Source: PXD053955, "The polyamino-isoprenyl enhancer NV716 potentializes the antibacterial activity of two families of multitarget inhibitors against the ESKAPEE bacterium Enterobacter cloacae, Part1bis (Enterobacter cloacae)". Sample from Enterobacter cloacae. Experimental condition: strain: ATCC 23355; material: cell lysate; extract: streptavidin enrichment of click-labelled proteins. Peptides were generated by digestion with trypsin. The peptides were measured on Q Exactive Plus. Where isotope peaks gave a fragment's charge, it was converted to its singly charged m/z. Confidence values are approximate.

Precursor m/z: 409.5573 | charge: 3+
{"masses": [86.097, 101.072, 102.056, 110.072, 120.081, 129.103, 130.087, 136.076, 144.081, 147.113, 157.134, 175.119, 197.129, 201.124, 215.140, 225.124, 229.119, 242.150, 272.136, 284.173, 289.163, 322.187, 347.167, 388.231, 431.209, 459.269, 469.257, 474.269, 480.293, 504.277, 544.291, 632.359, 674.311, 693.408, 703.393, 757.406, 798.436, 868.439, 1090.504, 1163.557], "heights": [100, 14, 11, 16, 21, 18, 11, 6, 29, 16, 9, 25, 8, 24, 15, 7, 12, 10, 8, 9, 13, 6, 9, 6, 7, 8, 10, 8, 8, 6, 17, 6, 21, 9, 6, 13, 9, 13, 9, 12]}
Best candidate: VELQNVLM[Oxidation]HK
Match probability: 99%
Mods: oxidation on M8
Formula: C53H91N15O16S
Explained intensity: 56%
Residues the ladder does not order: V1-E2, L3-Q4
Assigned peaks: 86.097 = immonium L/I | 101.072 = immonium Q | 102.056 = immonium E | 110.072 = immonium H | 129.103 = y1-H2O | 130.087 = y1-NH3 | 147.113 = y1 | 201.124 = a2 | 229.119 = b2 | 242.150 = LQ internal | 284.173 = y2 | 322.187 = y5 2+ | 431.209 = y3 | 480.293 = y4-CH4SO | 544.291 = y4 | 693.408 = y6-CH4SO | 757.406 = y6 | 868.439 = y7-NH3